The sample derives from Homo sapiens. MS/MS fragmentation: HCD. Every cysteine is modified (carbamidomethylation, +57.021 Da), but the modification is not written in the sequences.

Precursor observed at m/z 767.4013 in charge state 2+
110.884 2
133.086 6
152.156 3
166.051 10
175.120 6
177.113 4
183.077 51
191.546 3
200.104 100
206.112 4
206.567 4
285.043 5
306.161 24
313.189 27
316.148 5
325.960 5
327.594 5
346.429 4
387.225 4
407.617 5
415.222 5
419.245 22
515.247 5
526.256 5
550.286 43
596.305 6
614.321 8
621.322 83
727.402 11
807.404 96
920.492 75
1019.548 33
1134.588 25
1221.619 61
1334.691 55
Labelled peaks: 175.120 [y1 +R]; 306.161 [y2 +M]; 419.245 [y3 +L]; 550.286 [y4 +M]; 621.322 [y5 +A]; 807.404 [y6 +W]; 920.492 [y7 +L]; 1019.548 [y8 +V]; 1134.588 [y9 +D]; 1221.619 [y10 +S]; 1334.691 [y11 +L]; 200.104 [b2 +AQ]; 313.189 [b3 +L]; 515.247 [b5 +SD]; 614.321 [b6 +V]; 727.402 [b7 +L]; 183.077 [b2-NH3]; 596.305 [b6-H2O]; 415.222 [internal-LSDV]
Candidate peptides: {"AQLSDVLWAMLMR": 0.99}
Elemental formula: C68H112N18O18S2; Theoretical neutral mass: 1532.7843 Da; Matched intensity: 91%; Bond coverage: 11 of 12; Protein match: V-type proton ATPase 116 kDa subunit a 2 (ATP6V0A2, Q9Y487); Order not shown by the fragments: A1-Q2